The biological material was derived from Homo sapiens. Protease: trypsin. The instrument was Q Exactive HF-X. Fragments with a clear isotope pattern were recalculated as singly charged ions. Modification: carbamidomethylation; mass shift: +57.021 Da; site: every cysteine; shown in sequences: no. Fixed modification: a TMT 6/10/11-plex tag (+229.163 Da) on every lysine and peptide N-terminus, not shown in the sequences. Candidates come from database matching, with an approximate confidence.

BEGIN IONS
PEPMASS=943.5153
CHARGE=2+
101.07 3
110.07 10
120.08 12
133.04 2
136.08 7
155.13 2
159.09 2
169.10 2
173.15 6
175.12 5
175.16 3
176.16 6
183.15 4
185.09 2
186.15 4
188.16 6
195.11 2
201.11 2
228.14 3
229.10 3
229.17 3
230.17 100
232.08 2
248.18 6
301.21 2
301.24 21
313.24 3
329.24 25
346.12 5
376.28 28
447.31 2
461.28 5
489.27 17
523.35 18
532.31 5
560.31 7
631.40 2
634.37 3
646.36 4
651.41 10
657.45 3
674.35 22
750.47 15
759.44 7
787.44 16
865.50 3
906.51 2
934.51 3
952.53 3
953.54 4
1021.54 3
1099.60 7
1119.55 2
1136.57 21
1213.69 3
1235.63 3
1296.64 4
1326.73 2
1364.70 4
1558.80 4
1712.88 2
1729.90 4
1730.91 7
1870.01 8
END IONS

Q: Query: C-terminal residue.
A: Lysine, symbol K.

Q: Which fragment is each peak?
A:
y1	376.28
y2	523.35
y3	651.41
y4	750.47
y5	865.50
y6	952.53
y7	1099.60
y9	1326.73
b1	329.24
b2	489.27
b3	560.31
b4	674.35
b5	787.44
b6	934.51
b7	1021.54
b8	1136.57
b9	1235.63
y3-NH3	634.37
b8-NH3	1119.55
a1	301.24
a2	461.28
a3	532.31
a4	646.36
a5	759.44
a6	906.51
internal NL	228.14
internal CA	232.08
internal CAN	346.12
Imm-Q	101.07
Imm-F	120.08
Imm-C(cam)	133.04
intact tag	230.17
y6 iso1	953.54

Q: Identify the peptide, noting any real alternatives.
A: VCANLFSDVQFK
Probability correct: 99%
Also possible: none found

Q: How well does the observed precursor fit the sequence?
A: m/z (calc) = 943.5160; error = -0.7 ppm.

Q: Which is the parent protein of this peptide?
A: X-ray repair cross-complementing protein 6 (XRCC6, P12956), residues 149 to 160.